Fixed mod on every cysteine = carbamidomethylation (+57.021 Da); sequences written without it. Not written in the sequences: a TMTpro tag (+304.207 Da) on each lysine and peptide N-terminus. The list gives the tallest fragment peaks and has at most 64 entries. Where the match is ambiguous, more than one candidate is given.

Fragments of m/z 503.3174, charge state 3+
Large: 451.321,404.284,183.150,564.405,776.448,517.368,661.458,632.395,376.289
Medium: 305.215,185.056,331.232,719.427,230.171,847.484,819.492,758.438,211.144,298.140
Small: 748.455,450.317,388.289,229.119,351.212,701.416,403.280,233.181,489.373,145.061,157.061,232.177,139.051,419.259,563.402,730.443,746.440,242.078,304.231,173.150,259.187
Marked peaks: y1 451.321, b1 404.284, internal PI-CO 183.150, y2 564.405, b5 776.448, b2 517.368, y3 661.458, b3 632.395, a1 376.289, cleaved tag 305.215, y3^2+ 331.232, b4 719.427, b6 847.484, a6 819.492, b5-H2O 758.438, internal PI 211.144, a5 748.455, internal LD 229.119, b4-H2O 701.416, a2 489.373, internal SG 145.061
Match: VLDSGAPIK
Assignment confidence: almost certain, 99%
PTMs: only the fixed ones
Elemental formula: C56[13C]14H120N12[15N]4O19
Theoretical neutral mass: 1506.9267 Da
Share of listed intensity explained: 89%
Cleavages seen: 8 of 8
Measured neutral mass: 1506.930 Da

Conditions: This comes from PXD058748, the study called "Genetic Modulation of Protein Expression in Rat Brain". This one is from Rattus norvegicus. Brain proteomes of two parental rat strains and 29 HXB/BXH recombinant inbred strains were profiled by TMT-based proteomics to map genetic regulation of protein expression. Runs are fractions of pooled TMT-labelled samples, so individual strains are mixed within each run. Peptides were produced with trypsin as the protease. Fragment spectra were generated by HCD and measured on Orbitrap Fusion.